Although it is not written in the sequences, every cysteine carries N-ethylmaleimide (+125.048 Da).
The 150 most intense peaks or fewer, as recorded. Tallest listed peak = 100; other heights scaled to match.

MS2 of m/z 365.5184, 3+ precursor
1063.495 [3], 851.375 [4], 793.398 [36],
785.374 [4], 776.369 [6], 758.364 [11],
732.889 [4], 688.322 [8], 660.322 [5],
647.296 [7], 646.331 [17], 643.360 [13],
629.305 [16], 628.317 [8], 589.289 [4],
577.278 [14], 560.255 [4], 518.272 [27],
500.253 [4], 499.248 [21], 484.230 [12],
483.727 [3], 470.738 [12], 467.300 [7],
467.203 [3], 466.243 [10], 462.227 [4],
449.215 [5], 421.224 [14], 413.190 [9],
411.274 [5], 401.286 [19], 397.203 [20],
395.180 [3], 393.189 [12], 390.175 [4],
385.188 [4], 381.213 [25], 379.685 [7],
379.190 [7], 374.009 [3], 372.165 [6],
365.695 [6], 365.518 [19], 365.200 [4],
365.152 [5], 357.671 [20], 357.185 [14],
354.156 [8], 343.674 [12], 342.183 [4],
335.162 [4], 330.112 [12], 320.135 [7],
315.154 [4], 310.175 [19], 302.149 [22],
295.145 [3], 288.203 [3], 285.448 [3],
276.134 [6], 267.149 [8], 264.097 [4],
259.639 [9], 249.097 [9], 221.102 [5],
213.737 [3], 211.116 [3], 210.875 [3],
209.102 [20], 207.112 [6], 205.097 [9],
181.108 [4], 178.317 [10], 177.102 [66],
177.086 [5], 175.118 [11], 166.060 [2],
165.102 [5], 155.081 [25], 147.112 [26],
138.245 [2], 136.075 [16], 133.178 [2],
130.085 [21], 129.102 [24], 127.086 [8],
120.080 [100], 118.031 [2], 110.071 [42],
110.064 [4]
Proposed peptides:
  PGFFQHAYK (prob. 99%)
Elemental formula: C54H71N13O12; Monoisotopic mass: 1093.5345 Da; Backbone bonds with an ion: 8 of 8; Neutral mass: 1093.533 Da; Cleavage: one end was not made by the enzyme
Fragment ions:
  120.08 immonium F
  177.10 int(GF-CO)
  110.07 immonium H
  793.40 y6+
  518.27 y4+
  147.11 y1+
  155.08 b2+
  381.21 y3+
  129.10 y1-H2O+
  302.15 b3+
  130.09 y1-NH3+
  499.25 y8++
  357.67 b6++
  209.10 int(HA)
  397.20 y6++
  310.18 y2+
  365.52 precursor+++
  646.33 y5+
  136.08 immonium Y
  629.31 y5-NH3+
  577.28 b5+
  421.22 a4+
  393.19 b7++
  470.74 y7++
  484.23 int(FQHA)
  205.10 int(GF)
  413.19 int(FQH)
  259.64 y4++
  127.09 a2+
  267.15 int(FF-CO)
  776.37 y6-NH3+
  372.17 int(HAY)
  276.13 int(FQ)
  449.22 b4+
  462.23 y7-NH3++
  181.11 int(HA-CO)
  785.37 b7+
  315.15 y5-NH3++
  560.26 b5-NH3+
  295.15 int(FF)

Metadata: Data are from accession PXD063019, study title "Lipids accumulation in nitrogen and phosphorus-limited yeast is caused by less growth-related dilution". Organisms in this study: Yarrowia lipolytica and Rhodotorula toruloides. Digestion enzyme: trypsin. Fragmented using HCD.